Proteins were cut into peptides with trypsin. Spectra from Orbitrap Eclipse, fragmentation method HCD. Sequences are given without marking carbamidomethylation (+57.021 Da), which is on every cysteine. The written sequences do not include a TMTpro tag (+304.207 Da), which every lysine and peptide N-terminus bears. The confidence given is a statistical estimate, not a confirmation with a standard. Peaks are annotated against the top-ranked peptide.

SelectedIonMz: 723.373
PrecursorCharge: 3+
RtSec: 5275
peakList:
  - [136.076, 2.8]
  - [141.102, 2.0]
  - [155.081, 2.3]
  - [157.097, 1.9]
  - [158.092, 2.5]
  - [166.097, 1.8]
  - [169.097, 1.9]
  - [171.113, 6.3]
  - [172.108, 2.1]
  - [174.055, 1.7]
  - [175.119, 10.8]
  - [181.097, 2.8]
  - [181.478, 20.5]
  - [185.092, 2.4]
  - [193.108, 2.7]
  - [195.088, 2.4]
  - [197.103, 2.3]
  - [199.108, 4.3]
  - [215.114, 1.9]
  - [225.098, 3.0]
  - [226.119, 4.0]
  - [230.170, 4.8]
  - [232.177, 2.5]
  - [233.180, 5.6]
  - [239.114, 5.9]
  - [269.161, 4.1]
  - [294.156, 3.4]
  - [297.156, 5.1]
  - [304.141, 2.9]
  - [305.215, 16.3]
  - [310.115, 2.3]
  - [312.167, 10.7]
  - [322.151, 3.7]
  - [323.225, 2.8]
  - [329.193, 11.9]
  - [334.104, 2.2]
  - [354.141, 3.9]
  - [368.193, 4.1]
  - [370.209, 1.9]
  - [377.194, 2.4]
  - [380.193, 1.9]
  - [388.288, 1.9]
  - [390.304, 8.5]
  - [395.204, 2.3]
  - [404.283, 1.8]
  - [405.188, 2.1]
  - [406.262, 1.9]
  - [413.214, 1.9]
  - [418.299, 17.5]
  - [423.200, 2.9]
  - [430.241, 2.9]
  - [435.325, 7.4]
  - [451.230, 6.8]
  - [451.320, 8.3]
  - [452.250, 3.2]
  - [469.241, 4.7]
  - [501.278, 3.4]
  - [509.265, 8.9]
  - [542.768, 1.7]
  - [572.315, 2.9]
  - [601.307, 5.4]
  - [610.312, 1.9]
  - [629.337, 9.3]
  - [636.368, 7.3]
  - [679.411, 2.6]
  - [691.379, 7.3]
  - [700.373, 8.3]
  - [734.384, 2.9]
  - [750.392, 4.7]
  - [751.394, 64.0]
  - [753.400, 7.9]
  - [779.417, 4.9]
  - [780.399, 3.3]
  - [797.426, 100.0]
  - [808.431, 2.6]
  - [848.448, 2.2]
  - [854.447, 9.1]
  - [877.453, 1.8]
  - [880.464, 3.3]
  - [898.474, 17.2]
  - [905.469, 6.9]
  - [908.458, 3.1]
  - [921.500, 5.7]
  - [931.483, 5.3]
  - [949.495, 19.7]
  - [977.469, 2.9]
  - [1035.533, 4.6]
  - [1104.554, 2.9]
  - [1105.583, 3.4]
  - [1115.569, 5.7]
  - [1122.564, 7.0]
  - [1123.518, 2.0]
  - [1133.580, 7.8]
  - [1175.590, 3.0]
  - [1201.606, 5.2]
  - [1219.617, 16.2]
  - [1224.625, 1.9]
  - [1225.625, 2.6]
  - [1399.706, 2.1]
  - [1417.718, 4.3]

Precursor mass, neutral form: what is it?
2167.097 Da, which is the difference m/z − 1.00728 multiplied by 3.

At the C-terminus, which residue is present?
The residue is arginine (R).

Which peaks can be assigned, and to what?
y1 175.119; y3 329.193; y4 430.241; y5 501.278; y6 572.315; y7 629.337; y8 700.373; y9 797.426; y10 898.474; y11 1035.533; y12 1122.564; y13 1219.617; y13^2 610.312; y15 1417.718; b1 418.299; b2 636.368; b3 751.394; b4 848.448; b5 949.495; b7 1133.580; y1-NH3 158.092; y2-NH3 215.114; y3-NH3 312.167; y4-NH3 413.214; y9-H2O 779.417; y9-NH3 780.399; y10-H2O 880.464; y11-H2O^2 509.265; y12-H2O 1104.554; y13-H2O 1201.606; y13-H2O^2 601.307; y15-H2O 1399.706; b5-H2O 931.483; b7-H2O 1115.569; a1 390.304; a5 921.500; a7 1105.583; internal PA-CO 141.102; internal PG 155.081; internal PS-CO 157.097; internal PA 169.097; internal PT-CO 171.113; internal PT-H2O 181.097; internal PS 185.092; internal SH-CO 197.103; internal PT 199.108; internal SH 225.098; internal PAG 226.119; internal HT 239.114; internal PAGA 297.156; internal PSH-H2O 304.141; internal PSH 322.151; internal W(diox)D 334.104; internal PAGAA 368.193; internal TPSH 423.200; internal PAGAAT 469.241; tag ion 305.215

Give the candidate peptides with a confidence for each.
IW(diox)DPTPSHTPAGAATPGR
Match probability: 90%

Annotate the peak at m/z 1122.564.
The peak at m/z 1122.564 is the ion y12, which here means the last 12 residues (SHTPAGAATPGR), charge 1+.

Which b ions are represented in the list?
b1, b2, b3, b4, b5 and b7.

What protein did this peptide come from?
Splicing factor 3B subunit 1 (SF3B1, O75533, Homo sapiens), residues 253 to 270; number of other genes with the same peptide: 1.

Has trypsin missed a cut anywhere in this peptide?
There are none.